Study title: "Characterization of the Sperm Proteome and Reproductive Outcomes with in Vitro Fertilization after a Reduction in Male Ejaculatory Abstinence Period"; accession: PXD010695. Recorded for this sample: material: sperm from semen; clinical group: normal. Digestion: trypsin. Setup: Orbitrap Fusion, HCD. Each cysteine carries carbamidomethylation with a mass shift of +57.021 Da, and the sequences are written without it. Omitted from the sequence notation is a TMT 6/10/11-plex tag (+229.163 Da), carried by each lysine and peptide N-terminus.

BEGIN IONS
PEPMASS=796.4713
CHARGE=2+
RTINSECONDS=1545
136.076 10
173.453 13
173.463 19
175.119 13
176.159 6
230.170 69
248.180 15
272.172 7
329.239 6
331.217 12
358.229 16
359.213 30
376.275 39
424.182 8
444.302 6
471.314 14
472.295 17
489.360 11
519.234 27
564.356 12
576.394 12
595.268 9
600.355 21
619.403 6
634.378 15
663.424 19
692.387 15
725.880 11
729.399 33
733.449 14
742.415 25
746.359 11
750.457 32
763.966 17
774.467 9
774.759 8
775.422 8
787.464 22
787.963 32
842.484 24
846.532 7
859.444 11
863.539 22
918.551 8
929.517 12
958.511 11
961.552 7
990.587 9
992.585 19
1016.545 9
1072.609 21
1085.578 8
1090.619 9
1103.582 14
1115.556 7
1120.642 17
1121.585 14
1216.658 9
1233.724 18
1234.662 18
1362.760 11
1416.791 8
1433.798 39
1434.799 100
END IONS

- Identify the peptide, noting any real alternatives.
  ELQELSSSIK
Probability correct: 0.99

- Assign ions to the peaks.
  230.170: intact tag | 331.217: a1 | 359.213: b1 | 376.275: y1 | 444.302: a2 | 472.295: b2 | 489.360: y2 | 576.394: y3 | 600.355: b3 | 663.424: y4 | 729.399: b4 | 750.457: y5 | 787.464: prec-H2O++ | 787.963: prec-NH3++ | 842.484: b5 | 863.539: y6 | 929.517: b6 | 992.585: y7 | 1016.545: b7 | 1085.578: b8-H2O | 1103.582: b8 | 1120.642: y8 | 1216.658: b9 | 1233.724: y9

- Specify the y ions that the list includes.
  y1, y2, y3, y4, y5, y6, y7, y8 and y9.

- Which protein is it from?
  E3 UFM1-protein ligase 1 (UFL1, O94874), residues 771 to 780.

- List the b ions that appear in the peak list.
  b1, b2, b3, b4, b5, b6, b7, b8 and b9.